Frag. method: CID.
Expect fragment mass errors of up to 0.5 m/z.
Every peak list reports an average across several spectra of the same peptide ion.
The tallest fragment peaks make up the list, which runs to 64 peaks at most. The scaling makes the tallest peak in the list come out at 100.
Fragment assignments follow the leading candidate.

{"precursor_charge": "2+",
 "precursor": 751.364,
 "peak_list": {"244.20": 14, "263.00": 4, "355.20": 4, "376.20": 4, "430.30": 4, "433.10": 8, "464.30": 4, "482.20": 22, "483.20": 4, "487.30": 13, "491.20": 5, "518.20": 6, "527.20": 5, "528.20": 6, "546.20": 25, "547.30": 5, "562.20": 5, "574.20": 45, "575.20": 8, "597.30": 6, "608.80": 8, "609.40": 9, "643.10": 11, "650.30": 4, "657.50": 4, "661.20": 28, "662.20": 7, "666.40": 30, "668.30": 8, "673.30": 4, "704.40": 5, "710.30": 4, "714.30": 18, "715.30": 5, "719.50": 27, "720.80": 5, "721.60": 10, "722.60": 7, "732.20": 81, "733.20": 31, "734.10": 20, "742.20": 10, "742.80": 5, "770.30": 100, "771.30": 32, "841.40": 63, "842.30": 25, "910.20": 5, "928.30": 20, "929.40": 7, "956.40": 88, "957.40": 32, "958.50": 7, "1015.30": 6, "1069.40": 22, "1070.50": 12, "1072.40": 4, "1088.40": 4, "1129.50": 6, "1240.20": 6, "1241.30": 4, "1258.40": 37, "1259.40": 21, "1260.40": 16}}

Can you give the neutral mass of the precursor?
1500.713 Da, found by subtracting 1.00728 from the m/z and multiplying the difference by 2.

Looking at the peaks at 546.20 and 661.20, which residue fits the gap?
The interval measures 115.00 and matches aspartate (D), residue mass 115.03.

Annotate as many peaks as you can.
y(2) (244.20); y(4) (430.30); y(5) (487.30); y(6) (574.20); y(7) (673.30); y(8) (770.30); y(9) (841.40); y(10) (956.40); y(11) (1069.40); y(12)++ (608.80); y(13)++ (666.40); b(4) (433.10); b(5) (546.20); b(6) (661.20); b(7) (732.20); b(9) (928.30); b(10) (1015.30); b(11) (1072.40); b(12) (1129.50); b(13) (1258.40); y(3)-H2O (355.20); b(5)-H2O (528.20); b(6)-H2O (643.10); a(5) (518.20); prec-H2O++ (742.20); b(5) M+1 (547.30); y(6) M+1 (575.20); b(6) M+1 (662.20); b(7) M+1 (733.20); y(8) M+1 (771.30); y(9) M+1 (842.30); b(9) M+1 (929.40); y(10) M+1 (957.40); y(11) M+1 (1070.50); b(13) M+1 (1259.40)

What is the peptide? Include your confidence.
1) GIDM(ox)LDAPVSGGEPK: 0.99